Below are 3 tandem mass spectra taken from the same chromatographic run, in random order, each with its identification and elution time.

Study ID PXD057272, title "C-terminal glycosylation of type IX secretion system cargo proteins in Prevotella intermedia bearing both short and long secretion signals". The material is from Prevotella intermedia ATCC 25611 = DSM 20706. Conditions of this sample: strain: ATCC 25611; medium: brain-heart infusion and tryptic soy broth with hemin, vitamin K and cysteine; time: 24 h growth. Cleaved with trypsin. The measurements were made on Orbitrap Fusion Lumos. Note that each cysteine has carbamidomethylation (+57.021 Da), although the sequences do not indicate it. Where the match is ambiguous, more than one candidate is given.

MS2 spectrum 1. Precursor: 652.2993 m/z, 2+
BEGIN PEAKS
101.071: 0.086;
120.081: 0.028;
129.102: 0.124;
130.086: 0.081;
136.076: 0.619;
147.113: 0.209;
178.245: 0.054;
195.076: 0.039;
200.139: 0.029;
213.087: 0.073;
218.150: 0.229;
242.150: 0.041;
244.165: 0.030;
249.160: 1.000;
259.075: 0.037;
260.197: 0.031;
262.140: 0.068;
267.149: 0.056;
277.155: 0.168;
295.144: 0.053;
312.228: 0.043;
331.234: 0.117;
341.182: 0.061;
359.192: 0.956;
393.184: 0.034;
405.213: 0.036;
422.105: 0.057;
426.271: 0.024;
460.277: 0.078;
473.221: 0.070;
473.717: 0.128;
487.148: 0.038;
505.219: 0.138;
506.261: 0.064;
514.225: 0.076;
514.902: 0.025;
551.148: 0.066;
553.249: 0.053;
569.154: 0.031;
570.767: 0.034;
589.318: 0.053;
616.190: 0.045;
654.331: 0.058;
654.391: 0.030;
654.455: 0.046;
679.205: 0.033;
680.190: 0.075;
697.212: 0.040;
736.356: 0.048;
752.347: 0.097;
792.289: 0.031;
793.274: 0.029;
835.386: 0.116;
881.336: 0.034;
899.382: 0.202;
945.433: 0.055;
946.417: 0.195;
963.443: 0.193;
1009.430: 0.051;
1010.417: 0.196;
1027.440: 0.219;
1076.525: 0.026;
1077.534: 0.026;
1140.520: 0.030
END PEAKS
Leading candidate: YIQM[+15.9949]M[+31.9898]EELAK (good)
Annotated peaks: a2+ (249.160); imm. Y (136.076); y2+ (218.150); y8+ (1027.440); y1+ (147.113); y7+ (899.382); y8-NH3+ (1010.417); y8-CH4SO+ (963.443); b2+ (277.155); y8-H2O++ (505.219); y1-H2O+ (129.102); y3+ (331.234); y7-CH4SO+ (835.386); y6+ (752.347); imm. Q (101.071); y1-NH3+ (130.086); y4+ (460.277); y8++ (514.225); y5+ (589.318); y8-H2O+ (1009.430); internal-IQ (242.150); b3+ (405.213); y9++ (570.767); internal-M[+15.9949]M[+31.9898]EE (569.154); y9+ (1140.520); y2-H2O+ (200.139); y9-CH4SO+ M+1 (1077.534); y9-CH4SO+ (1076.525)
Recorded at 26.1 min

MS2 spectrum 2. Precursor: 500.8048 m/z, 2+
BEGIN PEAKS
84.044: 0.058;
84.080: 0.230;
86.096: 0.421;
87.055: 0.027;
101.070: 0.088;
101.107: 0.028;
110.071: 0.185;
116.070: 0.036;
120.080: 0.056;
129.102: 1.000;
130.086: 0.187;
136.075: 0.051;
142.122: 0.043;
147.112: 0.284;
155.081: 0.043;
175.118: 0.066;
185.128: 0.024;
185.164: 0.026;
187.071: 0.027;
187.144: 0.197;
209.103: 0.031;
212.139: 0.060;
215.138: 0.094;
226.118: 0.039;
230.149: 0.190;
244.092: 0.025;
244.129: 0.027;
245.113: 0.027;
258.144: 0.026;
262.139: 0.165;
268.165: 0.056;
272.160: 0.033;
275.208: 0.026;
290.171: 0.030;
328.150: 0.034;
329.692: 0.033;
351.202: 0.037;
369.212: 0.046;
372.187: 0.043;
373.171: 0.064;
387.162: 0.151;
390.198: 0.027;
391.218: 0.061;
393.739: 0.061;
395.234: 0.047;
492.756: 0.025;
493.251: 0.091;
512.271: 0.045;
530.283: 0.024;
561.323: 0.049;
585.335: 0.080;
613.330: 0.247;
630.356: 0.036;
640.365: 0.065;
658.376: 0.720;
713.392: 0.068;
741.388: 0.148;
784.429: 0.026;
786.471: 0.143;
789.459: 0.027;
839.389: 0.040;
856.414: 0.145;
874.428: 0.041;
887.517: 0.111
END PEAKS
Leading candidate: ITKPGLTE[+14.0157]K (good)
Annotated peaks: y1-H2O+ (129.102); y6+ (658.376); imm. L/I (86.096); y1+ (147.112); imm. K-NH3 (84.080); a2+ (187.144); y1-NH3+ (130.086); y7+ (786.471); y8+ (887.517); b2+ (215.138); y6-H2O+ (640.365); y7++ (393.739); y3+ (391.218); internal-PGL (268.165); y5+ (561.323); internal-PGLT (369.212); internal-PGLTE[+14.0157] (512.271); y6++ (329.692); y2-H2O+ (272.160); y2+ (290.171); imm. K (101.107)
Recorded at 22.9 min

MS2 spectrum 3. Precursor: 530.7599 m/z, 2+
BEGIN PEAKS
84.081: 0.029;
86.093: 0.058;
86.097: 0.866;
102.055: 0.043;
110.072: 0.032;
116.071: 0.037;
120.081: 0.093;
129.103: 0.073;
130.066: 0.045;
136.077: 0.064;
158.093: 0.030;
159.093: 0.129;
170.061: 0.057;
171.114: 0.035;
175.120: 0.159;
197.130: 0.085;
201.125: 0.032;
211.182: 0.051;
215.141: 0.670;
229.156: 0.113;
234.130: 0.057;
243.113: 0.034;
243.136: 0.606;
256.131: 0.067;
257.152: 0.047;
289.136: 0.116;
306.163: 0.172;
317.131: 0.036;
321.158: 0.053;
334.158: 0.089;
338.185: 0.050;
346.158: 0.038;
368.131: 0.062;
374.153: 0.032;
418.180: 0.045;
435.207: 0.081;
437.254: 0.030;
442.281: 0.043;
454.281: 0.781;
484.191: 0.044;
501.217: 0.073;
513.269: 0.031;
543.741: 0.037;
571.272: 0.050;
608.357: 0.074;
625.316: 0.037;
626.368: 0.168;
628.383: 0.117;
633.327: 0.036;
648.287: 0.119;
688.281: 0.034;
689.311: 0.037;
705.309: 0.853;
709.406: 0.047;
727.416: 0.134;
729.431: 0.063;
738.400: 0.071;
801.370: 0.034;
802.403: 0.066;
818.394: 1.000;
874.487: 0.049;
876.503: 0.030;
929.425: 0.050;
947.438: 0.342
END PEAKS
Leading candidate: IEIGFM[+31.9898]YR (good)
Annotated peaks: y6+ (818.394); imm. L/I (86.097); y5+ (705.309); a2+ (215.141); b2+ (243.136); y7+ (947.438); y1+ (175.120); y4+ (648.287); imm. F (120.081); y3+ (501.217); imm. Y (136.077); internal-GFM[+31.9898] (368.131); y2-NH3+ (321.158); y2+ (338.185); y7-H2O+ (929.425); y3-NH3+ (484.191); imm. E (102.055); internal-IG (171.114); y6-NH3+ (801.370); y5-NH3+ (688.281); y1-NH3+ (158.093)
Recorded at 38.7 min